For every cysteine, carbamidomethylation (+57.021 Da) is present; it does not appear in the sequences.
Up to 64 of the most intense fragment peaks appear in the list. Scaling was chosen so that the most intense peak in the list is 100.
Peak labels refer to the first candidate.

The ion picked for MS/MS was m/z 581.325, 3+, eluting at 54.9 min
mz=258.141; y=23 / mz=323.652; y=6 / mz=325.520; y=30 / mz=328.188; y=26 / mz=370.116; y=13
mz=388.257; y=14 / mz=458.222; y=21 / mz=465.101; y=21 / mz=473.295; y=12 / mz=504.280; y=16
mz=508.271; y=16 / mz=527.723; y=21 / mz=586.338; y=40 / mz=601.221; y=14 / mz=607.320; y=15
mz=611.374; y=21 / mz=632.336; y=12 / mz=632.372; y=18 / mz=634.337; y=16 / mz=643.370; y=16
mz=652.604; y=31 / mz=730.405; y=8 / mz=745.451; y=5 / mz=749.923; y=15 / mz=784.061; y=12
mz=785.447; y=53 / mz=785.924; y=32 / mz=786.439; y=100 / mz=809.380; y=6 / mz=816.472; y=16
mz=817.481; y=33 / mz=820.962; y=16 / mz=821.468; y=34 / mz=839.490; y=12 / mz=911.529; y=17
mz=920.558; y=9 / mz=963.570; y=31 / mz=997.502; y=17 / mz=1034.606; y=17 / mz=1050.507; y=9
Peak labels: [(632.372, "y6"), (745.451, "y7 +L"), (963.570, "y9 +FA"), (1034.606, "y10 +A"), (586.338, "y11(2+) +H"), (749.923, "y14(2+) +DVI"), (785.447, "y15(2+) +A"), (820.962, "y16(2+) +A"), (458.222, "b5"), (997.502, "b10"), (328.188, "int(DVI)")]
Top candidate: TAADVIHAFALPAFGLK
Est. probability: 99%
PTMs: none | Chemical formula: C83H128N20O21 | Explained intensity: 31% | Cleavages seen: 9 of 16 | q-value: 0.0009 | From protein: Cytochrome c oxidase subunit 2 (coxB, A0A0H3CF54) | Residues: 197-213 | Protein's organism: Caulobacter vibrioides | Measured neutral mass: 1740.953 Da | Cleavage: one end was not made by the enzyme | Order taken from the database: D4-V5, F9-A10, P12-K17

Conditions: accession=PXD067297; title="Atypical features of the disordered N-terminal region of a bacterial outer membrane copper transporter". Sampled organism(s): Caulobacter vibrioides NA1000. Recorded for this sample: strain: NA1000; medium: PYE. Proteolysis: trypsin. Analysis was carried out on timsTOF Pro.